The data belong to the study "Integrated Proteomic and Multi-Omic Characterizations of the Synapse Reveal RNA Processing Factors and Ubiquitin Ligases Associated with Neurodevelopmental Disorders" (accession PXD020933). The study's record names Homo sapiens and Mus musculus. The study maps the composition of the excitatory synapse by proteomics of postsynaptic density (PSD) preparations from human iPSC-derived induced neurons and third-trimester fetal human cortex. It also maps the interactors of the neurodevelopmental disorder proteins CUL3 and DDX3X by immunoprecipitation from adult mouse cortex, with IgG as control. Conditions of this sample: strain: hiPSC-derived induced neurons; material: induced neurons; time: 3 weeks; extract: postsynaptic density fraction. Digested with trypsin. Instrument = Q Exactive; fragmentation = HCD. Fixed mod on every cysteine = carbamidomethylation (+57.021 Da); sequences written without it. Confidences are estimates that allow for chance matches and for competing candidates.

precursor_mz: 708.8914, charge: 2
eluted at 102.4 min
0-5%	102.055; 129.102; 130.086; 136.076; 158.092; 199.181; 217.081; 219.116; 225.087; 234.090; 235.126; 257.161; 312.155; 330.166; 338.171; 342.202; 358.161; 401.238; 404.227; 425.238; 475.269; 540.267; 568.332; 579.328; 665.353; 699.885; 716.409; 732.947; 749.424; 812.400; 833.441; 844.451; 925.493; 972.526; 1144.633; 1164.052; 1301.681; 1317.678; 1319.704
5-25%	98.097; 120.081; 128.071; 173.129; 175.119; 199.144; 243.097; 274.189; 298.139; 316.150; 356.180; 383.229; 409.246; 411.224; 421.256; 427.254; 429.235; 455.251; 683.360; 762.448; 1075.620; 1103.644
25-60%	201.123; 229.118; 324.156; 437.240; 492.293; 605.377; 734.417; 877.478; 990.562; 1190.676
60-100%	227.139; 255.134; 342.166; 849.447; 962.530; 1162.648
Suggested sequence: (+26.02)-VESLLDELAFVR (0.85)
Modified residues: an acetaldehyde adduct on the N-terminus | Precursor mass error: +1.6 ppm | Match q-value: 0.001 | Order not fixed by the main ion series: V1-E2
Peaks accounted for:
98.097  a1
102.055  imm. E
120.081  imm. F
158.092  y1-NH3
173.129  int. SL-CO
175.119  y1
201.123  int. SL
217.081  int. ES
227.139  a2
229.118  int. LD
255.134  b2
257.161  y2-NH3
274.189  y2
312.155  int. ESL-H2O
324.156  b3-H2O
330.166  int. ESL
342.166  b3
342.202  int. LLD
358.161  int. LDE
404.227  y3-NH3
421.256  y3
427.254  a4
429.235  int. SLLD
437.240  b4-H2O
455.251  b4
475.269  y4-NH3
492.293  y4
568.332  b5
605.377  y5
665.353  b6-H2O
683.360  b6
699.885  parent-H2O 2+
716.409  y6-H2O
734.417  y6
812.400  b7
849.447  y7
925.493  b8
962.530  y8
1075.620  y9
1144.633  y10-H2O
1162.648  y10